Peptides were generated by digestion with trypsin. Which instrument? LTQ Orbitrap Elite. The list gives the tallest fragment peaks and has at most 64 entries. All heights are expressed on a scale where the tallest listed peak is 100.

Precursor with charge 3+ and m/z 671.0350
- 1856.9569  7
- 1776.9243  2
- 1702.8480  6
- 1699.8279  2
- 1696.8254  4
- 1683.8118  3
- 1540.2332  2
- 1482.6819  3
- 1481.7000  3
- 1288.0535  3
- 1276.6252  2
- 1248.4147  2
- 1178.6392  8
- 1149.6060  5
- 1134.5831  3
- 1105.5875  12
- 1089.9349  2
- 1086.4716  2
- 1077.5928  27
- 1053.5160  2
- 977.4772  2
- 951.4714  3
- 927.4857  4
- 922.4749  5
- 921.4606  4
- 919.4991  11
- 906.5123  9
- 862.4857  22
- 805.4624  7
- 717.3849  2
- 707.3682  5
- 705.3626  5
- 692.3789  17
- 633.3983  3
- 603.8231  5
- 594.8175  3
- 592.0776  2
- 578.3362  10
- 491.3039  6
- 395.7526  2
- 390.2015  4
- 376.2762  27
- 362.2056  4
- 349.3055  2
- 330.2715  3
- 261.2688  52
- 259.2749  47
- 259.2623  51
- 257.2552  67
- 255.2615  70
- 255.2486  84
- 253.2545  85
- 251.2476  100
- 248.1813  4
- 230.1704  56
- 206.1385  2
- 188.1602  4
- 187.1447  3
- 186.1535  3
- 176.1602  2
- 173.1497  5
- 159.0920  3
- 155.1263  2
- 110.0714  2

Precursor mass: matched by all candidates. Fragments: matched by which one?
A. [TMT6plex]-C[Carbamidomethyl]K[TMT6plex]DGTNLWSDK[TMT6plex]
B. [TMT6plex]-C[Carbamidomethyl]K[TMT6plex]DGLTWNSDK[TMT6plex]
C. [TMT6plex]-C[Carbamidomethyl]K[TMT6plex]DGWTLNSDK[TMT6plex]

Option C, [TMT6plex]-C[Carbamidomethyl]K[TMT6plex]DGWTLNSDK[TMT6plex]. Per candidate, the matched b and y ions number 9 for A, 9 for B and 12 for C.

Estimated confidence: 99%
Marked peaks: 159.0920 imm. W, 230.1704 tag ion, 362.2056 a1, 376.2762 y1, 390.2015 b1, 491.3039 y2, 578.3362 y3, 594.8175 b6-H2O^2, 603.8231 b6^2, 692.3789 y4, 717.3849 b8^2, 805.4624 y5, 862.4857 b3, 906.5123 y6, 1077.5928 a5, 1105.5875 b5, 1149.6060 y8